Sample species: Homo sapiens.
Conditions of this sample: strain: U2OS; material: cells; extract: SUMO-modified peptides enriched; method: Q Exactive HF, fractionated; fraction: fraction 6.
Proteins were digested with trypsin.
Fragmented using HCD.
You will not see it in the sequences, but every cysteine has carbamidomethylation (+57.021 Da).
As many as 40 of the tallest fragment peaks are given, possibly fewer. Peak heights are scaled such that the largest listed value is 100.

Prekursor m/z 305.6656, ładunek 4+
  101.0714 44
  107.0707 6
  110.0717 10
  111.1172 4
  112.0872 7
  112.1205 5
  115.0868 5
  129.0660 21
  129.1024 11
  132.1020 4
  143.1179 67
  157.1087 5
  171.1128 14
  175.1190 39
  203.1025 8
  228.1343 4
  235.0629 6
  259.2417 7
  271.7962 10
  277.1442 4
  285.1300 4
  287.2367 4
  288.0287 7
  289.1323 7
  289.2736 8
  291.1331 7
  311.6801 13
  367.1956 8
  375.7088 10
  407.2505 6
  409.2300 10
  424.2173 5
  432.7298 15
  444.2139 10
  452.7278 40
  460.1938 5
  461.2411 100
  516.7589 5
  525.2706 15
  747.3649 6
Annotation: 175.1190 is y1, 409.2300 is y3, 311.6801 is y5²⁺, 375.7088 is y6²⁺, 432.7298 is y7²⁺, 461.2411 is y8²⁺, 525.2706 is y10²⁺, 171.1128 is b2, 228.1343 is b3, 157.1087 is y1-H2O, 367.1956 is y6-NH3²⁺, 424.2173 is y7-NH3²⁺, 452.7278 is y8-NH3²⁺, 516.7589 is y10-NH3²⁺, 143.1179 is a2, 129.0660 is int. GA, 101.0714 is imm Q, 110.0717 is imm H, 112.0872 is imm R-NH3
Peptide: AVGAGNQGRPHR
Estimated probability: 99%
Other possibilities: -
Mods: none
Elemental formula: C49H82N22O15
Backbone bonds with an ion: 8 of 11